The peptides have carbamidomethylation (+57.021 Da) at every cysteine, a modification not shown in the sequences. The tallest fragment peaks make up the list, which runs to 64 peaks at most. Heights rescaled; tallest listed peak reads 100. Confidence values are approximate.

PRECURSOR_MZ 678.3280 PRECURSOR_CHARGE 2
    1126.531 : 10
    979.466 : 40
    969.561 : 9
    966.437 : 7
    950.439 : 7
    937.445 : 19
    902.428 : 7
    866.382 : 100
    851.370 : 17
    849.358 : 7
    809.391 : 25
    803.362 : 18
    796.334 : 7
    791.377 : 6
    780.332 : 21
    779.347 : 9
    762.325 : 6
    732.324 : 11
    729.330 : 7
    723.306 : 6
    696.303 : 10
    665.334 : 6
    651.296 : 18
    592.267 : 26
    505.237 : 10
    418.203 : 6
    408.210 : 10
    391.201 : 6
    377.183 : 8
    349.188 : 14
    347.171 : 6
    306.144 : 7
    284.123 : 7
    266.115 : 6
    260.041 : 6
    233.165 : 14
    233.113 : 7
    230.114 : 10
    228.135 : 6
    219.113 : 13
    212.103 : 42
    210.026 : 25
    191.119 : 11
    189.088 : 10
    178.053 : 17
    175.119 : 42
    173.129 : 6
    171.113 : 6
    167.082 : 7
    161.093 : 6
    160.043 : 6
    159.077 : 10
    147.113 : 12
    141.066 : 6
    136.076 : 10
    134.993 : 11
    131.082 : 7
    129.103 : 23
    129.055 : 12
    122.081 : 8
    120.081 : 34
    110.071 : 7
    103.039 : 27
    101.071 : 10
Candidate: ASAFLSQNESSSK (confidence 99%)
Molecular formula: C56H90N16O23
Monoisotopic mass: 1354.6365 Da
Error: +3.7 ppm
Explained intensity: 43%
Bonds covered: 8 of 12
Organism: Saccharomyces cerevisiae
Fragment assignments:
    1126.531 : 10 "y10"
    979.466 : 40 "y9"
    969.561 : 9 "?"
    966.437 : 7 "?"
    950.439 : 7 "?"
    937.445 : 19 "?"
    902.428 : 7 "?"
    866.382 : 100 "y8"
    851.370 : 17 "?"
    849.358 : 7 "y8-NH3"
    809.391 : 25 "?"
    803.362 : 18 "?"
    796.334 : 7 "?"
    791.377 : 6 "?"
    780.332 : 21 "?"
    779.347 : 9 "y7"
    762.325 : 6 "y7-NH3"
    732.324 : 11 "?"
    729.330 : 7 "?"
    723.306 : 6 "?"
    696.303 : 10 "?"
    665.334 : 6 "?"
    651.296 : 18 "y6"
    592.267 : 26 "?"
    505.237 : 10 "?"
    418.203 : 6 "?"
    408.210 : 10 "y4"
    391.201 : 6 "?"
    377.183 : 8 "b4"
    349.188 : 14 "a4"
    347.171 : 6 "?"
    306.144 : 7 "SAF internal"
    284.123 : 7 "?"
    266.115 : 6 "?"
    260.041 : 6 "?"
    233.165 : 14 "?"
    233.113 : 7 "?"
    230.114 : 10 "b3"
    228.135 : 6 "?"
    219.113 : 13 "?"
    212.103 : 42 "b3-H2O"
    210.026 : 25 "?"
    191.119 : 11 "?"
    189.088 : 10 "?"
    178.053 : 17 "?"
    175.119 : 42 "?"
    173.129 : 6 "?"
    171.113 : 6 "?"
    167.082 : 7 "?"
    161.093 : 6 "?"
    160.043 : 6 "?"
    159.077 : 10 "b2"
    147.113 : 12 "y1"
    141.066 : 6 "b2-H2O"
    136.076 : 10 "?"
    134.993 : 11 "?"
    131.082 : 7 "a2"
    129.103 : 23 "y1-H2O"
    129.055 : 12 "?"
    122.081 : 8 "?"
    120.081 : 34 "immonium F"
    110.071 : 7 "?"
    103.039 : 27 "?"
    101.071 : 10 "immonium Q"

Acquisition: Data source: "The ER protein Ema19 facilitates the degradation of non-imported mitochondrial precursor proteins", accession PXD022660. Species in the dataset: Chlamydomonas reinhardtii and Saccharomyces cerevisiae. Sample details: material: cell lysate; medium: full medium with 2% glucose; extract: GFP-Trap co-immunoprecipitation, on-bead tryptic digest. The proteins underwent trypsin digestion. The peptides were measured on Q Exactive HF. The software merged each recognised isotope cluster into one peak at charge 1.